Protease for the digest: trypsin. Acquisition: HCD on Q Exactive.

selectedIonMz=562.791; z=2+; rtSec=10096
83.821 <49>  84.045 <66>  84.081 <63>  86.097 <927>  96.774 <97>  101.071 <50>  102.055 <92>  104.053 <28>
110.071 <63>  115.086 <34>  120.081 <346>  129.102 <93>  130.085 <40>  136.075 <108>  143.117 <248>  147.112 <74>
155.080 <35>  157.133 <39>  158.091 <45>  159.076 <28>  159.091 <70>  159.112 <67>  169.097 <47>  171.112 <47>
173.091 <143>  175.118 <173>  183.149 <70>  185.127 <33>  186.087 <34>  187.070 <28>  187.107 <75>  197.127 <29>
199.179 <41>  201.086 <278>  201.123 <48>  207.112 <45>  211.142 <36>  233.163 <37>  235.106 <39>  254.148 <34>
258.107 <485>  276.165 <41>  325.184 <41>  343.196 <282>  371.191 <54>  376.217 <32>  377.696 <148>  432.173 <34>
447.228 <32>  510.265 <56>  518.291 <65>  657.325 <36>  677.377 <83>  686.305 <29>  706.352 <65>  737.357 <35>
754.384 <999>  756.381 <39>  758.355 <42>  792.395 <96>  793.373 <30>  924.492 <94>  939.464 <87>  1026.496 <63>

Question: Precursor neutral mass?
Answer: 1123.567 Da, which is the difference m/z − 1.00728 multiplied by 2.

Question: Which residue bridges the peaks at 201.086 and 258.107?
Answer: Here the gap is 57.021, a match for glycine (G) with its residue mass of 57.021.

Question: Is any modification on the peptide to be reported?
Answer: No reportable modification.

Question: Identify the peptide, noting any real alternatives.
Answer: AEGIPFTSFR [almost certain]

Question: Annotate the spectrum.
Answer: 175.118 is y1; 510.265 is y4; 754.384 is y6; 377.696 is y6 2+; 924.492 is y8; 201.086 is b2; 258.107 is b3; 371.191 is b4; 158.091 is y1-NH3; 737.357 is y6-NH3; 173.091 is a2; 343.196 is a4; 143.117 is int(GI-CO); 159.076 is int(EG-CO); 171.112 is int(GI); 183.149 is int(IP-CO); 187.070 is int(EG); 207.112 is int(SF-CO); 211.142 is int(IP); 235.106 is int(SF); 84.045 is imm. E-H2O; 86.097 is imm. L/I; 102.055 is imm. E; 120.081 is imm. F

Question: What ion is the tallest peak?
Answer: The ion at m/z 754.384 is y6, corresponding to the last 6 residues (PFTSFR), charge 1+.